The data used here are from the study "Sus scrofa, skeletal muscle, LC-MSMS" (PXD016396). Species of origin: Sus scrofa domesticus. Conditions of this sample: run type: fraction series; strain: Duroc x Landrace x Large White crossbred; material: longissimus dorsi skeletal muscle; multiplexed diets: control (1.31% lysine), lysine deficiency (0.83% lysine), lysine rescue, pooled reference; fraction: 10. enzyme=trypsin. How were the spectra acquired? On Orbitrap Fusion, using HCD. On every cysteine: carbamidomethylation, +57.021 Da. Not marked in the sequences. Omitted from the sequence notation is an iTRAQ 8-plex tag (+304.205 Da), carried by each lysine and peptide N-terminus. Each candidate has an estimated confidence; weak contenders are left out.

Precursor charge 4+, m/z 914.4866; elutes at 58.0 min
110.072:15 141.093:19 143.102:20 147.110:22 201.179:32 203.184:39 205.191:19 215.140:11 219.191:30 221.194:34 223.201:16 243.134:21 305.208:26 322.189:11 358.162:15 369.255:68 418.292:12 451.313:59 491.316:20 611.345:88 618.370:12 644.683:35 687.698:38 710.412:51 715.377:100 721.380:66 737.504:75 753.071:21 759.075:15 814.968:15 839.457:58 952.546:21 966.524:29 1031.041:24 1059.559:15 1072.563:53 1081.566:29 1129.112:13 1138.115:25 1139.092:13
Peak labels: {"imm. H": 110.072, "int TL": 215.140, "int LE": 243.134, "int LED": 358.162, "b1^2": 369.255, "y1": 451.313, "b3^2": 491.316, "y2": 611.345, "b12^3": 644.683, "b13^3": 687.698, "y3": 710.412, "b14^3": 721.380, "b1": 737.504, "b15^3": 759.075, "b9^2": 814.968, "y4": 839.457, "y5": 952.546, "b12^2": 966.524, "b13^2": 1031.041, "b14-18^2": 1072.563, "b14^2": 1081.566, "b15-18^2": 1129.112, "b15^2": 1138.115}
Proposed peptide: KPFPINHGETSDETLLEDAIEVCK
Confidence: 99%
Modifications: only the fixed ones
Elemental formula: C140[13C]21H260N39[15N]3O51S
Precursor error: -5.6 ppm
Matched intensity: 66%
Neutral mass: 3653.917 Da